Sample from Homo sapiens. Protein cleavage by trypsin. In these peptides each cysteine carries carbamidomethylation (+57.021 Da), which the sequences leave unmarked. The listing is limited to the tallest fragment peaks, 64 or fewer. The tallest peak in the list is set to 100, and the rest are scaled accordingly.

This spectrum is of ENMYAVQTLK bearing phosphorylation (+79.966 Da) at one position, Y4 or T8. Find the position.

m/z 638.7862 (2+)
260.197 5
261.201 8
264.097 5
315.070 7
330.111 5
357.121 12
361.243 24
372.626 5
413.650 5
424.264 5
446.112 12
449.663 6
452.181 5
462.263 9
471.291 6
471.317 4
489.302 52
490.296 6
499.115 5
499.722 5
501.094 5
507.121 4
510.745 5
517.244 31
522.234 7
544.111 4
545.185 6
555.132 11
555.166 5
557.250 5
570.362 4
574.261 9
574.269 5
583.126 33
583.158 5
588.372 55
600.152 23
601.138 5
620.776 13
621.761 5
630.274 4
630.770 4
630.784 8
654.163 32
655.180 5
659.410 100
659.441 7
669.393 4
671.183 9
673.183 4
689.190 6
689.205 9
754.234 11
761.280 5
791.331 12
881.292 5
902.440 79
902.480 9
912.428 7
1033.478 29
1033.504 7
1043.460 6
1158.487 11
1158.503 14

For y4 at 489.302, y5 at 588.372 and y6 at 659.410, Y4 gives a match and placement on T8 gives none. Site assignment: Y4 (ENMY(ph)AVQTLK).

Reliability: confident, 99%
Labelled peaks: y6 (659.410) | y7 (902.440) | y5 (588.372) | y4 (489.302) | y8++ (517.244) | y8 (1033.478) | y3 (361.243) | b4-H2O (600.152) | int MY(ph)A (446.112) | b3-H2O (357.121) | b5 (689.205) | b5-H2O (671.183) | y9++ (574.261) | int MY(ph)AV (545.185) | y4-H2O (471.291) | b4-NH3 (601.138) | y2 (260.197) | precursor-NH3++ isotope (630.770) | precursor-NH3++ (630.274) | y5-H2O (570.362)